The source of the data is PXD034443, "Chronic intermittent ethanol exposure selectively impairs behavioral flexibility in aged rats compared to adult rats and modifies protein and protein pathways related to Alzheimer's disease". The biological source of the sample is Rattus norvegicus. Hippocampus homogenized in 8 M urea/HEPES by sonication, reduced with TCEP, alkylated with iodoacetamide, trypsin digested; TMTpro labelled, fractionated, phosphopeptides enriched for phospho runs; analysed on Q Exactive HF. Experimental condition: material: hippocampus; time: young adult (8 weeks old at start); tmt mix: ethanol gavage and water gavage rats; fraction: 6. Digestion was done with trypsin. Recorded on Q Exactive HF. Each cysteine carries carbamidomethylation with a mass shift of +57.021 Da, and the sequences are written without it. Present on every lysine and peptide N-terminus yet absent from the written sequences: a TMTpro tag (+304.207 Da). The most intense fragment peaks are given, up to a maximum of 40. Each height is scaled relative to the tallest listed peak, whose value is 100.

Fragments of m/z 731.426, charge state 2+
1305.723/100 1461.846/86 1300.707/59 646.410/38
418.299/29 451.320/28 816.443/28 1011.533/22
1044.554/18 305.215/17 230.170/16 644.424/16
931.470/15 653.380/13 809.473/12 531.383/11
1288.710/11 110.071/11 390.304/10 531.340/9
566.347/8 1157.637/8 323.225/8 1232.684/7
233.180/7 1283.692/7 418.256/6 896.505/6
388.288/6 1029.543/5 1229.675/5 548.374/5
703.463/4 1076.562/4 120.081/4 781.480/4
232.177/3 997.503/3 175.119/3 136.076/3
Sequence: LLDYSDK, probability 99%
Mods: only the fixed ones
Chemical formula: C54[13C]14H110N10[15N]4O20
Calculated mass: 1460.8372 Da
Share of listed intensity explained: 53%
Bonds covered: 6 of 6
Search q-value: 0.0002
Protein match: Leucine rich repeat containing 40 (Lrrc40, A0A8I6GL58)
Taxon: Rattus norvegicus
Precursor neutral mass: 1460.837 Da
Order taken from the database: none
Interpreted peaks: 451.320 y(1), 566.347 y(2), 653.380 y(3), 816.443 y(4), 931.470 y(5), 1044.554 y(6), 418.299 b(1), 531.383 b(2), 646.410 b(3), 809.473 b(4), 896.505 b(5), 1011.533 b(6), 390.304 a(1), 781.480 a(4), 1461.846 parent, 136.076 imm. Y, 305.215 tag ion